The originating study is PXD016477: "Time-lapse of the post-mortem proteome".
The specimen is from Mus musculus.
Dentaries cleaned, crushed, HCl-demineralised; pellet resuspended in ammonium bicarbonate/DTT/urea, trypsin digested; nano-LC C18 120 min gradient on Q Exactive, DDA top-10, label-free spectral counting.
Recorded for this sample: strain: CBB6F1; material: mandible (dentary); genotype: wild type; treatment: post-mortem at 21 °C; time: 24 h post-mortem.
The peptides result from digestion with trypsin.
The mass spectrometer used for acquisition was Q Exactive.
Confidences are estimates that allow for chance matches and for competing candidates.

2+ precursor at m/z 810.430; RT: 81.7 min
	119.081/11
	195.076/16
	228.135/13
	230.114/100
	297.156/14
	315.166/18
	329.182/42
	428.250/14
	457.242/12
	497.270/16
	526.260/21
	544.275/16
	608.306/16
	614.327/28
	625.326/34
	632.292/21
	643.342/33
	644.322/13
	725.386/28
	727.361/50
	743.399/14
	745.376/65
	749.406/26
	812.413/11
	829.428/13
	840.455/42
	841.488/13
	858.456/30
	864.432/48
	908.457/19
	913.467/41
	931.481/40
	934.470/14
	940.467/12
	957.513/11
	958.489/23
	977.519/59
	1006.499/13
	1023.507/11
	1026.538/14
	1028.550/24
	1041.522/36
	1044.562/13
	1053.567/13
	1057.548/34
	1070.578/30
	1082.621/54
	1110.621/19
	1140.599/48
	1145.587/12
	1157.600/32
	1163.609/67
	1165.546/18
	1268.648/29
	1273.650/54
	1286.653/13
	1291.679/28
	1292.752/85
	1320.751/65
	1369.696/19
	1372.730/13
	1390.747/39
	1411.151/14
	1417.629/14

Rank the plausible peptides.
1. TQVQSVIDKASETLT - confident, 99%

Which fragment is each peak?
749.406 y_7 | 864.432 y_8 | 977.519 y_9 | 1163.609 y_11 | 1291.679 y_12 | 1390.747 y_13 | 230.114 b_2 | 329.182 b_3 | 457.242 b_4 | 544.275 b_5 | 643.342 b_6 | 1070.578 b_10 | 1157.600 b_11 | 1286.653 b_12 | 1145.587 y_11-18 | 1273.650 y_12-18 | 1372.730 y_13-18 | 526.260 b_5-18 | 625.326 b_6-18 | 1053.567 b_10-17 | 1140.599 b_11-17 | 1268.648 b_12-18 | 1369.696 b_13-18 | 228.135 QV internal | 297.156 VQS-18 internal | 315.166 VQS internal | 428.250 QSVI internal